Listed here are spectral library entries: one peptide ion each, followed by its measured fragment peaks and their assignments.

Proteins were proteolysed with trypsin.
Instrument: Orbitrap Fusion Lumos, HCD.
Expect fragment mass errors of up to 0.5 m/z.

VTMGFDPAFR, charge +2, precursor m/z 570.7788
157.06 [619] y1-18
173.15 [2618] a2
175.11 [1244] y1
183.08 [751] b2-18
189.01 [384]
201.15 [2600] b2
205.15 [884]
233.12 [698]
269.10 [486]
283.15 [499]
286.16 [451]
290.07 [499]
314.22 [596] b3-18
326.20 [442]
402.22 [448]
440.35 [542]
451.20 [715]
457.18 [488]
470.58 [435]
472.29 [703] y4-18
473.30 [471]
490.31 [9999] y4
491.26 [2525] y4+i
521.33 [478] y9(2+)
552.43 [1007]
553.34 [770]
554.31 [472]
561.93 [669] parent-18(2+)
605.36 [1543] y5
606.33 [547] y5+i
752.45 [1071] y6
809.45 [8108] y7
810.47 [3609] y7+i
913.57 [421]
938.47 [417] a9
939.57 [646]
940.51 [6514] y8
941.47 [2307] y8+i
1041.53 [1295] y9
1042.48 [748] y9+i
How sure: 0.99

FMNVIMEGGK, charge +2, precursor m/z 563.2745
186.13 [949] y2-18
203.14 [5815]
204.10 [910]
214.10 [578]
246.19 [738]
251.11 [7206] a2
252.08 [954]
261.19 [1958] y3 or b2-18
262.16 [478]
279.17 [1992] b2
327.24 [806]
345.22 [426]
372.23 [687] y4-18
390.25 [1820] y4
391.23 [417] y4+i
393.21 [2326] b3
394.18 [548] b3+i
458.22 [594]
464.36 [799] a4
492.24 [588] b4
497.31 [513]
521.30 [3977] y5
522.31 [1058] y5+i
589.36 [695]
634.38 [5991] y6
635.32 [1642] y6+i
717.47 [380]
733.48 [2531] y7
734.48 [1288] y7+i
743.36 [394]
830.44 [1034] y8-17
831.44 [439] y8-17+i
847.48 [9999] y8
848.46 [4211] y8+i
849.47 [392]
929.48 [666]
961.45 [463]
978.53 [2263] y9
979.55 [978]
989.47 [612]
How sure: 0.99

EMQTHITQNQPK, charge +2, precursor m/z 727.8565
226.14 [2537] y2-18
243.19 [2196] b2-18
244.15 [7815] y2
341.25 [2091]
354.21 [1857] y3-18
355.17 [1675]
371.18 [2001] b3-18
472.23 [1486] b4-18
483.38 [2752] y8(2+)
534.03 [2291] y9(2+)
589.32 [4046]
597.67 [2445]
599.34 [1878] a5
609.26 [2910] b5-18
610.49 [2307]
627.30 [3175] b5
663.47 [2329] y11(2+)
675.76 [3576]
709.46 [1360]
710.45 [4432]
715.40 [8411] y6
716.43 [2346] y6+i
719.10 [9999] parent-18(2+)
719.71 [1592]
722.34 [2563] b6-18
740.37 [2160] b6
741.41 [1611]
823.41 [1636] b7-18
828.52 [6074] y7
829.49 [2386] y7+i
965.54 [4653] y8
966.53 [2509] y8+i
1009.67 [2199]
1066.55 [5631] y9
1067.50 [1801] y9+i
1083.48 [2015] b9
1108.53 [1372]
1194.60 [2978] y10
1211.58 [3905] b10
1212.66 [1617] b10+i
How sure: 0.99

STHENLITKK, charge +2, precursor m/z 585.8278
226.17 [1020]
229.15 [5054]
230.13 [1048]
244.19 [9999]
245.16 [1075]
279.09 [1011]
314.21 [711]
326.14 [891] b3
342.24 [4423]
343.19 [840]
357.28 [843]
376.29 [947] y3
427.36 [614] a4
455.33 [877] b4
471.36 [582] y4-18
472.39 [638] y4-17
483.17 [844]
492.03 [6353] y8(2+)
493.02 [556]
494.00 [550]
532.35 [596]
533.48 [607] y9-18(2+)
542.51 [759] y9(2+)
558.44 [737]
561.48 [769]
567.44 [1145]
568.37 [4275]
569.35 [1672]
577.06 [2911] parent-18(2+)
577.99 [623]
580.22 [691]
682.30 [1286] b6
683.27 [592] b6+i
716.58 [816] y6
795.44 [1102] b7
845.51 [1887] y7
846.59 [716] y7+i
876.49 [1179]
896.53 [613] b8
982.63 [728] y8
How sure: 0.99